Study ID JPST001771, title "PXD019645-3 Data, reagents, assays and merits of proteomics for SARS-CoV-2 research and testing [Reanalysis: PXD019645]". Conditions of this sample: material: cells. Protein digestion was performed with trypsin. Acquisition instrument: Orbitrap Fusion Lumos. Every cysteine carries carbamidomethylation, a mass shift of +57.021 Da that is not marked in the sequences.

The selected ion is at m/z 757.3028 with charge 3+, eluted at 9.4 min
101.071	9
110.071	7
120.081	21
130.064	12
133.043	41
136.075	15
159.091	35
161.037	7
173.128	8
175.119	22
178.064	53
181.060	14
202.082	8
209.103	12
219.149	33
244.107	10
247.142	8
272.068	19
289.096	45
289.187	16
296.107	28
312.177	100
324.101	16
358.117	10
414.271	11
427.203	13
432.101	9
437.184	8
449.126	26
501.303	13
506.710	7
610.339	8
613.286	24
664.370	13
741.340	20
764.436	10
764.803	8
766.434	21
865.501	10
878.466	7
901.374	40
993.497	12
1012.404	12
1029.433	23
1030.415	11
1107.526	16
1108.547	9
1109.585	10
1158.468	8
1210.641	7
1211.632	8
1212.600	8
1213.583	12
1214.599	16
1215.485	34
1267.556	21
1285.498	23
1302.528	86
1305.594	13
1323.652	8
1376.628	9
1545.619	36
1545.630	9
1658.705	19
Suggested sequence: CQCYLGWSGEQCQWDHR
Probability: 0.99
Mods: only the fixed ones | Calculated mass: 2268.8888 Da | Precursor mass error: -1.0 ppm | Cleavages seen: 14 of 16 | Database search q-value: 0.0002 | Measured neutral mass: 2268.887 Da
Fragment matches:
- 312.177: y2
- 1302.528: y10
- 289.096: b2
- 133.043: a1
- 901.374: y6
- 159.091: imm(W)
- 1215.485: y9
- 296.107: int. CY-CO
- 449.126: b3
- 613.286: y4
- 1285.498: y10-NH3
- 1029.433: y7
- 175.119: y1
- 741.340: y5
- 272.068: b2-NH3
- 1658.705: y13
- 324.101: int. CY
- 136.075: imm(Y)
- 427.203: y3
- 1012.404: y7-NH3
- 244.107: int. GW
- 432.101: b3-NH3
- 101.071: imm(Q)
- 1545.630: y12
- 1158.468: y8
- 437.184: int. CYL
- 764.803: y12-NH3 2+
- 506.710: y7-NH3 2+
- 110.071: imm(H)